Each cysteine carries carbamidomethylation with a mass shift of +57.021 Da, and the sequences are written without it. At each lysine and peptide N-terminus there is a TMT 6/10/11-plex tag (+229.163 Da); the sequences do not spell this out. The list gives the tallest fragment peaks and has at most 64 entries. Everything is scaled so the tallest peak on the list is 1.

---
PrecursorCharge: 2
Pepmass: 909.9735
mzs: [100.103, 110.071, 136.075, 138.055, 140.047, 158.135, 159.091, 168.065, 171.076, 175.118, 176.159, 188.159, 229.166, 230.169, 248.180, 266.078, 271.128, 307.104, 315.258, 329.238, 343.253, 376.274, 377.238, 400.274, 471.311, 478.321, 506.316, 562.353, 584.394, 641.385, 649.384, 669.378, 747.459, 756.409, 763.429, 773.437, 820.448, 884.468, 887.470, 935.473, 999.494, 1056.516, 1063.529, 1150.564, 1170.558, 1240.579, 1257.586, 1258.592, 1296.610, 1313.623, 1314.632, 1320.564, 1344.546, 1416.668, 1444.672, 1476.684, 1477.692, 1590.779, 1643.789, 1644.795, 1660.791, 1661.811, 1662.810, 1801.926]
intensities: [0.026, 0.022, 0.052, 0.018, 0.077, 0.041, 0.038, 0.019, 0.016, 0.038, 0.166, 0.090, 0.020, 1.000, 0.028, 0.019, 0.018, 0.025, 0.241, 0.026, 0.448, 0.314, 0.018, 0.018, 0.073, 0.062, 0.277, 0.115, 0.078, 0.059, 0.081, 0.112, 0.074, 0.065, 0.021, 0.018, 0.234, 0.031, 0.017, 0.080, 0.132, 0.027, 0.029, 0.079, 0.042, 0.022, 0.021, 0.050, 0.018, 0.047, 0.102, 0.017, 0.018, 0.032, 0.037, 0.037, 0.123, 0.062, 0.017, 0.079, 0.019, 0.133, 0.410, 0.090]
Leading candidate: LYYSQDGNSWK
Assignment confidence: 0.99
Modified residues: only the fixed ones
Molecular formula: C78[13C]8H125N17[15N]2O24
Calculated monoisotopic mass: 1817.9354 Da
Precursor error: -1.6 ppm
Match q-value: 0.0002
Organism: Nematostella vectensis
Measured neutral mass: 1817.932 Da
Order not fixed by the main ion series: none
Annotation: y1 = 376.274 | y2 = 562.353 | y3 = 649.384 | y4 = 763.429 | y5 = 820.448 | y6 = 935.473 | y7 = 1063.529 | y8 = 1150.564 | y9 = 1313.623 | y10 = 1476.684 | b1 = 343.253 | b2 = 506.316 | b3 = 669.378 | b4 = 756.409 | b5 = 884.468 | b6 = 999.494 | b7 = 1056.516 | b8 = 1170.558 | b9 = 1257.586 | y9-NH3 = 1296.610 | a1 = 315.258 | a2 = 478.321 | a3 = 641.385 | imm Y = 136.075 | imm W = 159.091 | intact tag = 230.169

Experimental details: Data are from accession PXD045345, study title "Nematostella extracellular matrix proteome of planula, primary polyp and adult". Sample from Nematostella vectensis. Protease for the digest: trypsin. Spectra were acquired on Q Exactive.